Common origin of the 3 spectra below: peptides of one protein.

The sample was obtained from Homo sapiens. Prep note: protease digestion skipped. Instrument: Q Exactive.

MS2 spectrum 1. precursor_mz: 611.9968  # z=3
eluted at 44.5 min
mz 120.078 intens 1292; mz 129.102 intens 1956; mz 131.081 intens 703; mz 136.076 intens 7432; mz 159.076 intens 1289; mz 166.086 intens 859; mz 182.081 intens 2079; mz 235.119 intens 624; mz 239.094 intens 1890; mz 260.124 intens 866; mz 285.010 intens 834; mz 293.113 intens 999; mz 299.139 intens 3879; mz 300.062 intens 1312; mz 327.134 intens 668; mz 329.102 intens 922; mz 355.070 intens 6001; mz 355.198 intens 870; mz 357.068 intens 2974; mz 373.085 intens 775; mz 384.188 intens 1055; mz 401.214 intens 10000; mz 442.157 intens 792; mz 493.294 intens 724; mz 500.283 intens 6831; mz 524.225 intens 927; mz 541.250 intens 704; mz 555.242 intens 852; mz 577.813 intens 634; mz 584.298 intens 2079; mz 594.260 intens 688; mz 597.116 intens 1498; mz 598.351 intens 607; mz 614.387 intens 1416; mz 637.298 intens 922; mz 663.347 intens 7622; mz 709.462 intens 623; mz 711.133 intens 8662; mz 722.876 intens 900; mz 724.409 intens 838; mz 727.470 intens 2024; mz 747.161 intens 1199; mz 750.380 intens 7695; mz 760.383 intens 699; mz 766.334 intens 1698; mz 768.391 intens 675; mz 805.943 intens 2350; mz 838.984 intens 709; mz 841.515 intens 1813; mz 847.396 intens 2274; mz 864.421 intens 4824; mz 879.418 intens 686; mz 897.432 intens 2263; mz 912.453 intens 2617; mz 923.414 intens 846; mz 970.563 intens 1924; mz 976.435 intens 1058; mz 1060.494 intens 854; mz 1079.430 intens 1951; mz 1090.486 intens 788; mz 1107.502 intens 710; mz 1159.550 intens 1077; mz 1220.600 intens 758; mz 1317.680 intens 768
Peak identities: y3 = 401.21; y4 = 500.28; y5 = 663.35; y6 = 750.38; y7 = 864.42; y9 = 1107.50; y10 = 1220.60; b2 = 159.08; b3 = 260.12; b6 = 614.39; b7 = 727.47; b8 = 841.52; b9 = 970.56; y3-NH3 = 384.19; y7-NH3 = 847.40; y8-NH3 = 976.44; y9-NH3 = 1090.49; y12-NH3(2+) = 722.88; b4-H2O = 355.20; b7-H2O = 709.46; b12-NH3 = 1317.68; a2 = 131.08; imm. Y = 136.08
Shortlist:
- TGTIKLLNENSYVPRE 99%

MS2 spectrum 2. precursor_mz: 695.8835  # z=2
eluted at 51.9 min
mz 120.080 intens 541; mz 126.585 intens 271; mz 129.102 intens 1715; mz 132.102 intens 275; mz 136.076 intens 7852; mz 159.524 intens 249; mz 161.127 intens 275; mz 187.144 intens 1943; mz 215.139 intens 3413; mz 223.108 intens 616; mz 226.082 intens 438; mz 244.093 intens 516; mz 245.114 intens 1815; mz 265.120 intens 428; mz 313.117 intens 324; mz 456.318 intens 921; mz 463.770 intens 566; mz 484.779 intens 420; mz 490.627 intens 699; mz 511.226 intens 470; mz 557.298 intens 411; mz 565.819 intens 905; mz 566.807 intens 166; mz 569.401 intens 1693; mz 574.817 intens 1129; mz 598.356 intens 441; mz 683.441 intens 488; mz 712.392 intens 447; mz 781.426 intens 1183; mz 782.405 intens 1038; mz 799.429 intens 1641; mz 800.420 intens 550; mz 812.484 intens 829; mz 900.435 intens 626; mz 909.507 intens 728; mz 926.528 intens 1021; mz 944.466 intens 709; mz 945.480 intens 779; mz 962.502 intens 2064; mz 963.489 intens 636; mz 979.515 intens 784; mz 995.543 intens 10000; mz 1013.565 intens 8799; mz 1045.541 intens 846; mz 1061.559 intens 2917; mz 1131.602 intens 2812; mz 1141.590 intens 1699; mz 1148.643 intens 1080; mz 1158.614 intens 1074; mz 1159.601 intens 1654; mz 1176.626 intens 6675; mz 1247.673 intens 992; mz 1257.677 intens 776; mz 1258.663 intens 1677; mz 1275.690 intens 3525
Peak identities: b2 = 215.14; b4 = 456.32; b5 = 569.40; b6 = 683.44; b7 = 812.48; b8 = 926.53; b8(2+) = 463.77; b9 = 1013.57; b10 = 1176.63; b11 = 1275.69; b8-NH3 = 909.51; b9-H2O = 995.54; b10-H2O = 1158.61; b10-NH3 = 1159.60; b11-H2O = 1257.68; b11-NH3 = 1258.66; a2 = 187.14; NE-H2O internal = 226.08; NE internal = 244.09; imm. Y = 136.08
Shortlist:
- TIKLLNENSYVP 99%

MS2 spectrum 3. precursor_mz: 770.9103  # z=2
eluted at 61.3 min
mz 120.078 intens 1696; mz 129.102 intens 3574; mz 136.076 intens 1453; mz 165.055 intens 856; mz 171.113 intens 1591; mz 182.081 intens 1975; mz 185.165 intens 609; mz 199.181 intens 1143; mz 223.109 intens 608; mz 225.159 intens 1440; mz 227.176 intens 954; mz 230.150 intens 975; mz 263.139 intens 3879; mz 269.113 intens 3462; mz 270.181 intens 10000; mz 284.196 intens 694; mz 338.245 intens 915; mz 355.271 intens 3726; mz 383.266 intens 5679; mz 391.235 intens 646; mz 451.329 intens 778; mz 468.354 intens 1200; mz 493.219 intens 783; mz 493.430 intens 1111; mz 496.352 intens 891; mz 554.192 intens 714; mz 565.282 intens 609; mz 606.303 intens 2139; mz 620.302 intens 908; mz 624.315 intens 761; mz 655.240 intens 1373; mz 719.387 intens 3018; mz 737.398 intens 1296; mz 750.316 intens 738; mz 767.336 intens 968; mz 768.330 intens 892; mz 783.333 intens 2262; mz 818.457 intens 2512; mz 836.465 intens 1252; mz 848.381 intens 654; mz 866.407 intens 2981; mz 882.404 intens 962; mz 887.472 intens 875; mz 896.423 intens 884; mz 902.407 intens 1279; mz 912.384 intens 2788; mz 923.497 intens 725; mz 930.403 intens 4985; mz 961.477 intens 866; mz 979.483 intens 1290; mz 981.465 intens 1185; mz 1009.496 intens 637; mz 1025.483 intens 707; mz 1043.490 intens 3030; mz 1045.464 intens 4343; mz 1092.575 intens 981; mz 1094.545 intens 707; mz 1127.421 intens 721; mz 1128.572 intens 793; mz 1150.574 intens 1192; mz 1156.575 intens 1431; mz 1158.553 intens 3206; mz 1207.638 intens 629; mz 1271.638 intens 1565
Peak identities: y2 = 263.14; y3 = 391.24; y7 = 882.40; y8 = 1045.46; y9 = 1158.55; y10 = 1271.64; b2 = 171.11; b3 = 270.18; b4 = 383.27; b5 = 496.35; b10 = 1150.57; y8-CH4SO = 981.47; y10-CH4SO = 1207.64; a4 = 355.27; a5 = 468.35; YM(+15.99)DQ internal = 554.19; imm. F = 120.08; imm. Y = 136.08
Shortlist:
- IGVLIYM(+15.99)DQTKFP 99%

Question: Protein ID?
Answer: Transferrin receptor protein 1 (TFRC, P02786).

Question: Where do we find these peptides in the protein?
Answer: TGTIKLLNENSYVPRE (141-156), TIKLLNENSYVP (143-154), IGVLIYMDQTKFP (277-289).

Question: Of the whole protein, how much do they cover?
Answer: The peptides cover 29 of the 760 residues, i.e. 4%.